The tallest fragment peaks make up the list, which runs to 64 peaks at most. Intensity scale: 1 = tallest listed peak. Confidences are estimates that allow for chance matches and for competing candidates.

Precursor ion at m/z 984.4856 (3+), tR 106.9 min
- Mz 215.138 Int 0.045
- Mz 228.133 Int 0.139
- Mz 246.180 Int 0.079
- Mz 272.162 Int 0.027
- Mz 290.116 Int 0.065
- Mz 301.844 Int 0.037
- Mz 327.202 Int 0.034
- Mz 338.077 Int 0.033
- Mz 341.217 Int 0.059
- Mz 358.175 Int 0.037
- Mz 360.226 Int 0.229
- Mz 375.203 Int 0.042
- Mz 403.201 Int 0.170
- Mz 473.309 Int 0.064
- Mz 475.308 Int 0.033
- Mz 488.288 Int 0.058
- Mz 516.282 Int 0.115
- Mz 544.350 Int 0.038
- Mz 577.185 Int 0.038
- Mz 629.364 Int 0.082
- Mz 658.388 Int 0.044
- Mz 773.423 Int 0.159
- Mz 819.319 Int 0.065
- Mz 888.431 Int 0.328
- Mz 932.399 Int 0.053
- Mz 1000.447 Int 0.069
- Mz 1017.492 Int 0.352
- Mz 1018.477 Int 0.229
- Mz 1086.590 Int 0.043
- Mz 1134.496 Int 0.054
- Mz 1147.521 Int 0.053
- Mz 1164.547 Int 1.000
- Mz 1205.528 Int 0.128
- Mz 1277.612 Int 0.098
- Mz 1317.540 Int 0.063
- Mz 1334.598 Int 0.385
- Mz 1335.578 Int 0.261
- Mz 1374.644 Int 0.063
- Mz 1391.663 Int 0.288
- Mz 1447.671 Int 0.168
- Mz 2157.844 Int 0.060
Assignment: ITGMLLEM[+15.9949]DNAELINLFEDDNALNVK (prob. 99%)
Molecular formula: C127H207N31O45S2
Monoisotopic mass: 2950.4304 Da
Precursor error: +1.6 ppm
Share of listed intensity explained: 80%
Bond coverage: 19 of 25
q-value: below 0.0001
Organism: Sordaria macrospora
Observed mass: 2950.435 Da
Stretches of unproven order: I1-T2, E7-N10, A11-E12, V25-K26
Explained peaks: 246.180 is y2, 360.226 is y3, 473.309 is y4, 544.350 is y5, 658.388 is y6, 773.423 is y7, 888.431 is y8, 1017.492 is y9, 1164.547 is y10, 1277.612 is y11, 1391.663 is y12, 215.138 is b2, 272.162 is b3, 403.201 is b4, 516.282 is b5, 629.364 is b6, 1134.496 is b10, 1334.598 is b12, 1447.671 is b13, 1000.447 is y9-NH3, 1147.521 is y10-NH3, 1374.644 is y12-NH3, 375.203 is a4, 488.288 is a5, 228.133 is IN internal, 290.116 is TGM internal, 327.202 is LNV internal, 341.217 is LIN internal

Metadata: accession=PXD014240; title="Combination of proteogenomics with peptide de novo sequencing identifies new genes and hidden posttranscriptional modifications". Origin (species): Sordaria macrospora. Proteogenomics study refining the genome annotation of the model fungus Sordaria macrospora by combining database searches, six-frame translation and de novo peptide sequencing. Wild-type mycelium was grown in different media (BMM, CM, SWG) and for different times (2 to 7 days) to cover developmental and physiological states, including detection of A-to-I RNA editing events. Proteolysis was carried out with trypsin.